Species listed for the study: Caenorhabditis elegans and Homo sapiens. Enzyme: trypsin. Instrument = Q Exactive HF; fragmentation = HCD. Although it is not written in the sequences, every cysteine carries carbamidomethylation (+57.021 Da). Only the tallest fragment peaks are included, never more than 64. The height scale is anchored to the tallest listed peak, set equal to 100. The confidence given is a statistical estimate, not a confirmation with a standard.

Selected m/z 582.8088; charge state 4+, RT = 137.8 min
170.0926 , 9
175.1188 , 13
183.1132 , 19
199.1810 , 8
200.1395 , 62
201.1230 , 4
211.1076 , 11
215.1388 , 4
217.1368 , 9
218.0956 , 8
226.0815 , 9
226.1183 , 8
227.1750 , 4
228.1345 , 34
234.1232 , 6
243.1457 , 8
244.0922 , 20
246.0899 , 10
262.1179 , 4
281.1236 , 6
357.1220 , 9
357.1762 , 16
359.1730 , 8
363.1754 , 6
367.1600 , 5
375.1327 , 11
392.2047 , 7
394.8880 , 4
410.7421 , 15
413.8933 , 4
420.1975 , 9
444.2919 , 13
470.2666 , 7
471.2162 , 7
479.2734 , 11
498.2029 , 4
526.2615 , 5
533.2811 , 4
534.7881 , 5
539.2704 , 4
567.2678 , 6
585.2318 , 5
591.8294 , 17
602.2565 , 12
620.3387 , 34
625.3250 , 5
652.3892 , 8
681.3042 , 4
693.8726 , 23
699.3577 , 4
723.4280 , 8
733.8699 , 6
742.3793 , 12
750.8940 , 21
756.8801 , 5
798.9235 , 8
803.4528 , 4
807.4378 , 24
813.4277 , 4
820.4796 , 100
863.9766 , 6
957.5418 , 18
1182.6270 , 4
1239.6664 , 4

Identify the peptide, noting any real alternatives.
NLENMILNFGPQHPAAHGVLR
Estimated probability: 0.99
Could also be: none

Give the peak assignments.
  175.1188 y1
  444.2919 y4
  652.3892 y6
  723.4280 y7
  820.4796 y8
  410.7421 y8++
  957.5418 y9
  479.2734 y9++
  591.8294 y11++
  394.8880 y11+++
  1239.6664 y12
  620.3387 y12++
  413.8933 y12+++
  693.8726 y13++
  750.8940 y14++
  807.4378 y15++
  863.9766 y16++
  228.1345 b2
  357.1762 b3
  471.2162 b4
  602.2565 b5
  803.4528 y8-NH3
  534.7881 y10-NH3++
  742.3793 y14-NH3++
  798.9235 y15-NH3++
  211.1076 b2-NH3
  585.2318 b5-NH3
  200.1395 a2
  199.1810 int. IL-CO
  218.0956 int. NM-CO
  226.0815 int. EN-H2O
  226.1183 int. PQ
  227.1750 int. IL
  234.1232 int. NF-CO
  244.0922 int. EN
  246.0899 int. NM
  262.1179 int. NF
  357.1220 int. ENM-H2O
  359.1730 int. NMI
  363.1754 int. PQH
  375.1327 int. ENM
  420.1975 int. GPQH
  533.2811 int. PAAHGV